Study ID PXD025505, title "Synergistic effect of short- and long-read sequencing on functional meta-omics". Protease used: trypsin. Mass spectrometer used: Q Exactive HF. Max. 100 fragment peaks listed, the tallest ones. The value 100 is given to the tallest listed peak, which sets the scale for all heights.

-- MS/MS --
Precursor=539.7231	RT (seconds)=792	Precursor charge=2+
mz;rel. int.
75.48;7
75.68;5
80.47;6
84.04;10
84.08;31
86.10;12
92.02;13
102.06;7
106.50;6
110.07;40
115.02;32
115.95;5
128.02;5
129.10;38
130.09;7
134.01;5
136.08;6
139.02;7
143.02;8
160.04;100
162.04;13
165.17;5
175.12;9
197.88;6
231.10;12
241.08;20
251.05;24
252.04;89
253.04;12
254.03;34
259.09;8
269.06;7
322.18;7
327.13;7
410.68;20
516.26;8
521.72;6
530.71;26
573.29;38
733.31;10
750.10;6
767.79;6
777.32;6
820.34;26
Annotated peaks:
175.12 y1
322.18 y2
516.26 y4
573.29 y5
733.31 y6
820.34 y7
410.68 y7++
259.09 b2
241.08 b2-H2O
102.06 a1
231.10 a2
530.71 parent-H2O++
84.04 Imm-E-H2O
110.07 Imm-H
Peptide call: EESC(cam)GGHFR
Reliability: high
Next best: none close
Modifications: carbamidomethylation on C4; Chemical formula: C43H63N15O16S; Calculated monoisotopic mass: 1077.4298 Da; Error: +1.7 ppm; Explained intensity: 32%